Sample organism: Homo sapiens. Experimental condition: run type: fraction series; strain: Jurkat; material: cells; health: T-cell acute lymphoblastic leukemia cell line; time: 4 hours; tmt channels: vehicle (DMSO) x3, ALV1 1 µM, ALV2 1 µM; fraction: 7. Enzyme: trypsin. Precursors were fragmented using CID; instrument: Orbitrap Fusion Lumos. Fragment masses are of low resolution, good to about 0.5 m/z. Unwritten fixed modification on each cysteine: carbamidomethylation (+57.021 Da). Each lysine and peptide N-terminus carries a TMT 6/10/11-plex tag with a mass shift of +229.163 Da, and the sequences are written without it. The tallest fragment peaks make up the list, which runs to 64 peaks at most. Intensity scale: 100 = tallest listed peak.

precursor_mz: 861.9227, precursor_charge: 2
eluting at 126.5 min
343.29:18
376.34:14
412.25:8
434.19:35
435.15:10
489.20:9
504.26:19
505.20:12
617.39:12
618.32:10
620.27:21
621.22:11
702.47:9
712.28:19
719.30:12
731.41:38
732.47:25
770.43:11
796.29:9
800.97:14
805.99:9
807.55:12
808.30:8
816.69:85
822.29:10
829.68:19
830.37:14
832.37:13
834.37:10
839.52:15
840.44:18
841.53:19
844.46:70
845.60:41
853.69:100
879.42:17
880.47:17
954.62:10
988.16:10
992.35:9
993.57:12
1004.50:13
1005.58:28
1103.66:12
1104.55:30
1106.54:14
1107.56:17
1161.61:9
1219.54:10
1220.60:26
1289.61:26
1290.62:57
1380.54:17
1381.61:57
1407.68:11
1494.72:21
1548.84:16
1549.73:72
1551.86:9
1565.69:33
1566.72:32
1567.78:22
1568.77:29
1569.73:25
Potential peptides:
* LCLN[Deamidated]ICVGESGDR (confidence 65%)
Marked peaks: y_4 at 434.19 | y_6 at 620.27 | y_7 at 719.30 | y_8 at 879.42 | y_9 at 992.35 | y_10 at 1107.56 | y_11 at 1220.60 | y_12 at 1380.54 | b_1 at 343.29 | b_4 at 731.41 | b_5 at 844.46 | b_6 at 1004.50 | b_7 at 1103.66 | b_9 at 1289.61 | b_12 at 1548.84 | y_4 M+1 at 435.15 | y_6 M+1 at 621.22 | b_5 M+1 at 845.60